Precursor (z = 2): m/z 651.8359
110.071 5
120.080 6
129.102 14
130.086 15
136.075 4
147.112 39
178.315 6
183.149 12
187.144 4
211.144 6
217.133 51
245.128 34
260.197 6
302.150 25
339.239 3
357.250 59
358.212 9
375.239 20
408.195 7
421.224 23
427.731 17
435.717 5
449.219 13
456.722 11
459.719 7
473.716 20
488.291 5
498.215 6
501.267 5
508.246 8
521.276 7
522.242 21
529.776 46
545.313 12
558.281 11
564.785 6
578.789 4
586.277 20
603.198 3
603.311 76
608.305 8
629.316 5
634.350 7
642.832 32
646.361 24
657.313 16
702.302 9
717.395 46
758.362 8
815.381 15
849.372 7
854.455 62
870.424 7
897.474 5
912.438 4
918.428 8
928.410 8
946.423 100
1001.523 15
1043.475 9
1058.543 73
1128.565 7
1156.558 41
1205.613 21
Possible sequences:
1. PFGFHATGMPIK	99%
Modifications: none
Share of listed intensity explained: 88%
Precursor neutral mass: 1301.657 Da
Cleavage: one end was not made by the enzyme
Order not shown by the fragments: none
Fragment matches:
147.112 y(1)
260.197 y(2)
357.250 y(3)
488.291 y(4)
545.313 y(5)
646.361 y(6)
717.395 y(7)
854.455 y(8)
427.731 y(8)^2
1001.523 y(9)
501.267 y(9)^2
1058.543 y(10)
529.776 y(10)^2
1205.613 y(11)
603.311 y(11)^2
245.128 b(2)
302.150 b(3)
449.219 b(4)
586.277 b(5)
657.313 b(6)
758.362 b(7)
815.381 b(8)
408.195 b(8)^2
946.423 b(9)
473.716 b(9)^2
1043.475 b(10)
522.242 b(10)^2
1156.558 b(11)
578.789 b(11)^2
129.102 y(1)-H2O
130.086 y(1)-NH3
339.239 y(3)-H2O
928.410 b(9)-H2O
217.133 a(2)
421.224 a(4)
558.281 a(5)
629.316 a(6)
918.428 a(9)
1128.565 a(11)
642.832 parent-H2O^2
183.149 internal-PI-CO
211.144 internal-PI
110.071 imm. H
120.080 imm. F

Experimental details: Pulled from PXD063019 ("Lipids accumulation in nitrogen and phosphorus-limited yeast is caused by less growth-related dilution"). Species in the dataset: Yarrowia lipolytica and Rhodotorula toruloides. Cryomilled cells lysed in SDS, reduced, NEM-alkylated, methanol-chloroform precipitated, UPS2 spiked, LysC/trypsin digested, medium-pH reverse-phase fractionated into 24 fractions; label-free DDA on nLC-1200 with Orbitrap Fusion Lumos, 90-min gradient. Sample conditions: strain: IFO0880; material: cells; method: label-free data-dependent acquisition, Orbitrap Fusion Lumos. Proteins were digested with trypsin. MS/MS fragmentation: HCD.